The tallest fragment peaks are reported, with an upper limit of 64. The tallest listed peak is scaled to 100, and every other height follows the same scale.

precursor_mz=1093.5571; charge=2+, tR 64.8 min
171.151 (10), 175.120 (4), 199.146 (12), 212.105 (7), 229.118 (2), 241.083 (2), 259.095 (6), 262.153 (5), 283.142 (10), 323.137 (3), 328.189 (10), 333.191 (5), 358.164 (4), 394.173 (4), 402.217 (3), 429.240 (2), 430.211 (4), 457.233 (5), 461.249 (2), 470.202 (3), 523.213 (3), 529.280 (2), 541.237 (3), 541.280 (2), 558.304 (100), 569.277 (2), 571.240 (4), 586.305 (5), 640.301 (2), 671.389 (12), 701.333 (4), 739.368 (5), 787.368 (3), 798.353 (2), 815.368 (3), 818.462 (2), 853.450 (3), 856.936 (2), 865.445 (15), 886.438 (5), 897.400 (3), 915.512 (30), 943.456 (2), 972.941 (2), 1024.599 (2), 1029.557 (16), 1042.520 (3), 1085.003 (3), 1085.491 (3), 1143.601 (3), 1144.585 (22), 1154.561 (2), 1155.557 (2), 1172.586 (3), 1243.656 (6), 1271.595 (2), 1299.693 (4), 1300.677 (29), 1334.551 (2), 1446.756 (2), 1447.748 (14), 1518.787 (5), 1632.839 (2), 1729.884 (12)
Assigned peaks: y1+ (175.120), y2+ (262.153), y3+ (333.191), y4+ (461.249), y5+ (558.304), y6+ (671.389), y7+ (818.462), y8+ (915.512), y9+ (1029.557), y10+ (1144.585), y11+ (1243.656), y12+ (1300.677), y13+ (1447.748), y14+ (1518.787), y15+ (1632.839), y16+ (1729.884), y16++ (865.445), b2+ (199.146), b3+ (328.189), b4+ (457.233), b7+ (739.368), b8+ (886.438), b9+ (943.456), b10+ (1042.520), b12+ (1271.595), y5-NH3+ (541.280), y16-NH3++ (856.936), a2+ (171.151), a4+ (429.240), internal PN (212.105), internal EE-H2O (241.083), internal EE (259.095), internal PNA (283.142), internal VEE (358.164), internal PNAF (430.211), internal PNAFGV (586.305)
Proposed peptide: VVEEPNAFGVN(+0.98)NPFLPQASR (confidence 0.98)
Formula: C98H148N26O31
Theoretical neutral mass: 2185.0804 Da
Error: +8.8 ppm
Intensity explained: 83%
Backbone bonds with an ion: 18 of 19
Observed mass: 2185.100 Da
Stretches of unproven order: none

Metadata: Material from Homo sapiens was analysed. Proteins were proteolysed with trypsin. Fragmentation was done with HCD.